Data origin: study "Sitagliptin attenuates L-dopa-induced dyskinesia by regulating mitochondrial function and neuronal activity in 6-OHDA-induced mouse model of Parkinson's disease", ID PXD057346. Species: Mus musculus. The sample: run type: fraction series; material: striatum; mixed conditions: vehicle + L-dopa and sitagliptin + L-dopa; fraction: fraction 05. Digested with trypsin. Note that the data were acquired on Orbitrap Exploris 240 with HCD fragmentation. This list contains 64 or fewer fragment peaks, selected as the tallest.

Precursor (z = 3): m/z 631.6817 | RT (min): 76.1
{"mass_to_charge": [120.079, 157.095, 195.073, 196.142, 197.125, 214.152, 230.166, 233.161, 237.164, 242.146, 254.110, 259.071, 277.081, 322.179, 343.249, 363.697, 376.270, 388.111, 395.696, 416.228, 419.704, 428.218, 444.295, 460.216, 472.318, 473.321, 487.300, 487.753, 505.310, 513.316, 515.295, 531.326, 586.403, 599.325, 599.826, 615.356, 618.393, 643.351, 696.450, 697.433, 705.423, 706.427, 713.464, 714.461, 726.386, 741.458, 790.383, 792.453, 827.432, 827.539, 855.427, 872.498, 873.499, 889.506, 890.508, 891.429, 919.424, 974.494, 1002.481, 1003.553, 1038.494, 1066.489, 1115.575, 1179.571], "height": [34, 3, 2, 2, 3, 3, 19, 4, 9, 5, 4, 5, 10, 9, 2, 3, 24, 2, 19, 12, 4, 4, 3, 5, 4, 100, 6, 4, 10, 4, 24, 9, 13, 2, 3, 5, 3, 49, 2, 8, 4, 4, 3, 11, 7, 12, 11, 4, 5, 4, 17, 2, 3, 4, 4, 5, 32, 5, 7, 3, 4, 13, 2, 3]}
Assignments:
| m/z | ion |
|---|---|
| 376.27 | y1 +K[TMT6plex] |
| 473.32 | y2 +P |
| 237.16 | y2^2 |
| 586.40 | y3 +L |
| 714.46 | y4 +Q |
| 827.54 | y5 +I |
| 416.23 | b2 +[TMT6plex]-GE |
| 515.30 | b3 +V |
| 643.35 | b4 +Q |
| 790.38 | b5 +M[Oxidation] |
| 919.42 | b6 +E |
| 1066.49 | b7 +F |
| 1179.57 | b8 +I |
| 696.45 | y4-H2O |
| 697.43 | y4-NH3 |
| 726.39 | b5-CH4SO |
| 855.43 | b6-CH4SO |
| 1115.58 | b8-CH4SO |
| 487.30 | a3 |
| 615.36 | a4 |
| 891.43 | a6 |
| 1038.49 | a7 |
| 214.15 | IQ-CO internal |
| 242.15 | IQ internal |
| 259.07 | M[Oxidation]E-H2O internal |
| 277.08 | M[Oxidation]E internal |
| 120.08 | immonium F |
| 230.17 | intact tag |
Rank 1: [TMT6plex]-GEVQM[Oxidation]EFIQLPK[TMT6plex]
Posterior probability: 99%
Molecular formula: C80[13C]8H143N17[15N]2O24S; Error: -13.2 ppm; Backbone bonds with an ion: 10 of 11; From protein: Microtubule-associated protein 2 (Map2, P20357); Protein positions: 1196-1207; Measured neutral mass: 1892.023 Da; Residues the ladder does not order: G1-E2